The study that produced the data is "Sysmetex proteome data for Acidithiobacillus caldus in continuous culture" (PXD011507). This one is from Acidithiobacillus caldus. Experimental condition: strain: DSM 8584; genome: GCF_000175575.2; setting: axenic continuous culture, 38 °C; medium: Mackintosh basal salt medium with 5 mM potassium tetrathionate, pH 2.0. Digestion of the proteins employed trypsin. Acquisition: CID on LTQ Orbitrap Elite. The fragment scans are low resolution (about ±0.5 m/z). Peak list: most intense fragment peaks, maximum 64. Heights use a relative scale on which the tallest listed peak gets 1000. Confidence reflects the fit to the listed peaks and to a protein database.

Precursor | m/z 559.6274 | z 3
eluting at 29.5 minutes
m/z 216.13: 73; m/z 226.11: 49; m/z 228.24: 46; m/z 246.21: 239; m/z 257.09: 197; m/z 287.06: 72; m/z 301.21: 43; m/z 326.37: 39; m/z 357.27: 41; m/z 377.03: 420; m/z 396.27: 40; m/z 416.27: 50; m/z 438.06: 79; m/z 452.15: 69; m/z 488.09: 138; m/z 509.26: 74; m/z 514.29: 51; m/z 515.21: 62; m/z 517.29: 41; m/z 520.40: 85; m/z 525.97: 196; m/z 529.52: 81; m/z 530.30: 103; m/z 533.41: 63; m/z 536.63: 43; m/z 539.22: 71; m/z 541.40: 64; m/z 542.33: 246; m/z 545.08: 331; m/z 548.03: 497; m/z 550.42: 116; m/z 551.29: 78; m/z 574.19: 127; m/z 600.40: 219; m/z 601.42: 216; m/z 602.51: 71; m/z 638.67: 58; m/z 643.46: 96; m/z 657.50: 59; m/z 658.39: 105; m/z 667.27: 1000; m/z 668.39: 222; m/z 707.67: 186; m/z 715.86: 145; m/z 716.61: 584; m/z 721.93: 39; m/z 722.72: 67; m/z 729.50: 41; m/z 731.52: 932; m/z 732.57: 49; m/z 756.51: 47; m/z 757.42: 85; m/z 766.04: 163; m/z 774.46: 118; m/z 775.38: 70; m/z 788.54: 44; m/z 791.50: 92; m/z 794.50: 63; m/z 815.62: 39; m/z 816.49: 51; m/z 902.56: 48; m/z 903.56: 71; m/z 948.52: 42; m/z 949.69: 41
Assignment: TNKGELMSSKPQ(deam)EVK
Chance of being right: 0.95
Formula: C70H121N19O26S | Calculated monoisotopic mass: 1675.8451 Da | Mass error: +9.1 ppm | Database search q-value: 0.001 | Measured neutral mass: 1675.860 Da
Annotation:
246.21 y2
601.42 y5
729.50 y6
816.49 y7
903.56 y8
574.19 y10^2
667.27 y12^2
731.52 y13^2
488.09 y13^3
788.54 y14^2
525.97 y14^3
216.13 b2
530.30 b5
643.46 b6
774.46 b7
948.52 b9
716.61 b13^2
766.04 b14^2
228.24 y2-H2O
357.27 y3-H2O
658.39 y12-H2O^2
602.51 y5 isotope
775.38 b7 isotope